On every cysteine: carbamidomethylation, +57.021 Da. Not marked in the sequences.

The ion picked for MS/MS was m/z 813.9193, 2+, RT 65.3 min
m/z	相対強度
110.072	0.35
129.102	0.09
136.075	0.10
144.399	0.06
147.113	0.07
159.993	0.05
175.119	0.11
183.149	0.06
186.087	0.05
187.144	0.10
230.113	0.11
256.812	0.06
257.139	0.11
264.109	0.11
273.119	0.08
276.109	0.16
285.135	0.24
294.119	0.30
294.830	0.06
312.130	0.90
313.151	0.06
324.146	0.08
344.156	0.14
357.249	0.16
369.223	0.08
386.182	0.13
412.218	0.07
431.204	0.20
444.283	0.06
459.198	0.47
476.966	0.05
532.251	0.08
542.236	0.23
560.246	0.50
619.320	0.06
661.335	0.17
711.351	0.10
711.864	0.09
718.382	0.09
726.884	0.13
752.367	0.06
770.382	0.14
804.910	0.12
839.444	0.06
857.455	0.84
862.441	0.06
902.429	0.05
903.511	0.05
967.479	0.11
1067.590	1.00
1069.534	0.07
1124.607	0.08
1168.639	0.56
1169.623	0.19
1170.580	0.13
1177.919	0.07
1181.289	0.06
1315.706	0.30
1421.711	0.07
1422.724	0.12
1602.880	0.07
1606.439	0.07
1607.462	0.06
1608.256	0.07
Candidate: SSHFTPIPVGCSPLK
Probability correct: 0.99
Alternative assignments: nothing close
PTMs: only the fixed ones | Calculated mass: 1625.8236 Da | Precursor error: +0.3 ppm | Bonds covered: 9 of 14 | Species: Phaffia rhodozyma | Neutral mass: 1625.824 Da
Identified fragments:
y10	1067.590
b3	312.130
y8	857.455
y11	1168.639
b5	560.246
b4	459.198
immonium H	110.072
y12	1315.706
b3-H2O	294.119
internal-HF	285.135
b5-H2O	542.236
a4	431.204
y6	661.335
y3	357.249
b7	770.382
y13^2+	726.884
internal-HFT	386.182
prec-H2O^2+	804.910
internal-HF-CO	257.139
y1-H2O	129.102
a5	532.251
y1	147.113
b7-H2O	752.367
y8-H2O	839.444
y4	444.283

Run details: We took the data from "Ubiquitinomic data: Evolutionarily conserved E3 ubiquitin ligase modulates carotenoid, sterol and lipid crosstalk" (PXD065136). The sample analysed here came from Phaffia rhodozyma. Experimental condition: strain: CBS 6938; material: cells; time: 12 h culture; extract: K-ε-GG ubiquitin remnant peptide enrichment. Peptides were produced with trypsin as the protease. Fragmentation was carried out by HCD, with Q Exactive HF-X as the instrument.